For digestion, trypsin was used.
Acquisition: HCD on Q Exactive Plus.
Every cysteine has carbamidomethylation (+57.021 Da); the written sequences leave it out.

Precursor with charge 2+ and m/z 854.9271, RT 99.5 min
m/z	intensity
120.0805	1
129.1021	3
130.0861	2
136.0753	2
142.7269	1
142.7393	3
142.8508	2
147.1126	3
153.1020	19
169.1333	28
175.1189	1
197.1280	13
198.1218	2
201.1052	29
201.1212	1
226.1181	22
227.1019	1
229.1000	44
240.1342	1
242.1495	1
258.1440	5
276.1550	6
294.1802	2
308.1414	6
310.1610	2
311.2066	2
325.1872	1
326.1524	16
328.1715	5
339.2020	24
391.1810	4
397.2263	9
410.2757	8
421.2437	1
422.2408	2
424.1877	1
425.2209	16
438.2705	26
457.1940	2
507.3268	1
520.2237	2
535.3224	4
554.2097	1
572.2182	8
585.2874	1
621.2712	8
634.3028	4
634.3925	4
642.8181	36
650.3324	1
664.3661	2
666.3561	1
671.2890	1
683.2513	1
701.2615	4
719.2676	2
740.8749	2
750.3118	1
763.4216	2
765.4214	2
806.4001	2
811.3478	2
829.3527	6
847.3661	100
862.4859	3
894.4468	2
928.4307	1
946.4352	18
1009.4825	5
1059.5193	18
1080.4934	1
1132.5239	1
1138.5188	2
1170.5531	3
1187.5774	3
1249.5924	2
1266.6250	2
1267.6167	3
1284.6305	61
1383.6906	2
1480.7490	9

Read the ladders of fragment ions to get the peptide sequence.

The neutral mass calculated from the precursor m/z 854.9271 and charge 2+ is 1707.840 Da.

We read the y series from the C-terminus, starting from water plus a proton (19.018):
y1 147.1126: +128.0948 = K
y2 276.1550: +129.0424 = E
y3 391.1810: +115.0260 = D
y4 520.2237: +129.0427 = E
y5 621.2712: +101.0475 = T
y6 750.3118: +129.0406 = E
y7 847.3661: +97.0543 = P
y8 946.4352: +99.0691 = V
y9 1059.5193: +113.0841 = L/I
y10 1187.5774: +128.0581 = Q
y11 1284.6305: +97.0531 = P
y12 1383.6906: +99.0601 = V
y13 1480.7490: +97.0584 = P
Difference between MH+ and the last y ion: 228.10 = a gap that fits D + L/I, or E + V, or M + P, or N + N (order open)

Series: b; read from: N-terminus; start: a proton (1.007):
b2 229.1000: +228.0927 = a gap that fits D + L/I, or E + V, or M + P, or N + N (order open)
b3 326.1524: +97.0524 = P
b4 425.2209: +99.0685 = V
b6 650.3324: +225.1115 = a gap that fits P + Q (order open)
b7 763.4216: +113.0892 = L/I
b8 862.4859: +99.0643 = V

Reading, N- to C-terminus: <228.0927>PVPQLVPETEDEK (unresolved stretches are given as masses). L = Leu or Ile.

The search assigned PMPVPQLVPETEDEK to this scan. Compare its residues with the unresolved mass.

Gap 228.0927 -> PM (228.093)
Whole peptide: calculated 1707.839 Da, measured 1707.840.

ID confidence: very strong, 99%
Peaks accounted for:
- y1, 147.1126
- y2, 276.1550
- y3, 391.1810
- y4, 520.2237
- y5, 621.2712
- y6, 750.3118
- y7, 847.3661
- y7 2+, 424.1877
- y8, 946.4352
- y9, 1059.5193
- y10, 1187.5774
- y11, 1284.6305
- y11 2+, 642.8181
- y12, 1383.6906
- y13, 1480.7490
- y13 2+, 740.8749
- y14 2+, 806.4001
- b2, 229.1000
- b3, 326.1524
- b4, 425.2209
- b6, 650.3324
- b7, 763.4216
- b8, 862.4859
- y1-H2O, 129.1021
- y1-NH3, 130.0861
- y2-H2O, 258.1440
- y7-H2O, 829.3527
- y8-H2O, 928.4307
- y10-NH3, 1170.5531
- y10-H2O 2+, 585.2874
- y11-H2O, 1266.6250
- y11-NH3 2+, 634.3028
- b3-H2O, 308.1414
- a2, 201.1052
- a4, 397.2263
- int(PV-CO), 169.1333
- int(PV), 197.1280
- int(PQ-CO), 198.1218
- int(PQ), 226.1181
- int(PE), 227.1019
- int(QL), 242.1495
- int(PVP), 294.1802
- int(VPQ), 325.1872
- int(PQL), 339.2020
- int(PVPQ), 422.2408
- int(VPQL), 438.2705
- int(PETE), 457.1940
- int(PVPQL), 535.3224
- int(PETED), 572.2182
- int(PVPQLV), 634.3925
- int(PQLVPE), 664.3661
- int(PETEDE), 701.2615